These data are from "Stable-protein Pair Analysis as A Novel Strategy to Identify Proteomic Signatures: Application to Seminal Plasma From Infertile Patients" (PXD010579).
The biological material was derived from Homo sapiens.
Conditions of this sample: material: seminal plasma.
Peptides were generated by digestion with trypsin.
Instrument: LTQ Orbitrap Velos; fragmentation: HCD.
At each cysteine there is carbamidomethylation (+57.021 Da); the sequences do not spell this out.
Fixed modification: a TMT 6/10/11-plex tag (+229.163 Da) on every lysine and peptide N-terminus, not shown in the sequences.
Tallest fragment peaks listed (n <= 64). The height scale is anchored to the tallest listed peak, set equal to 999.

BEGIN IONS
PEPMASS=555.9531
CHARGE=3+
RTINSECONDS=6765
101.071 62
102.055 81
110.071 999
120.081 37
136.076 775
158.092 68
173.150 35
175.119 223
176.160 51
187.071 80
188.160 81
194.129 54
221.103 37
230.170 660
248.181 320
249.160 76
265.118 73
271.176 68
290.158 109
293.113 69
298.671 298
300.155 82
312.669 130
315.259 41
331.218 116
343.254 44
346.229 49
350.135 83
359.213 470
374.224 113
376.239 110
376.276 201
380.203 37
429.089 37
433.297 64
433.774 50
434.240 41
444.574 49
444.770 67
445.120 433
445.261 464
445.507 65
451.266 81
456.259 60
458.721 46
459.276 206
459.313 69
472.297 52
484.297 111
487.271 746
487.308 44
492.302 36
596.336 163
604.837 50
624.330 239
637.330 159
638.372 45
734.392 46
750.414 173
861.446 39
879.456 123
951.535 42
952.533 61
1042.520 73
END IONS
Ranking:
- EQHYELGEYIR	0.99
PTMs: only the fixed ones
Mass error: +0.8 ppm
Share of listed intensity explained: 63%
Backbone bonds with an ion: 8 of 10
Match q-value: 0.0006
Source protein: Prostatic acid phosphatase (ACP3, P15309)
Species: Homo sapiens
Measured neutral mass: 1664.837 Da
Residues whose order the peaks leave open: G7-E8, Y9-I10
Peak identities: 175.119 (y1), 451.266 (y3), 637.330 (y5), 750.414 (y6), 879.456 (y7), 1042.520 (y8), 359.213 (b1), 487.271 (b2), 624.330 (b3), 312.669 (b3(2+)), 458.721 (b5(2+)), 158.092 (y1-17), 271.176 (y2-17), 434.240 (y3-17), 861.446 (y7-18), 331.218 (a1), 459.276 (a2), 596.336 (a3), 187.071 (int GE), 265.118 (int YE-28), 293.113 (int YE), 300.155 (int ELG), 350.135 (int GEY), 101.071 (Q immonium), 102.055 (E immonium), 110.071 (H immonium), 136.076 (Y immonium), 230.170 (intact tag)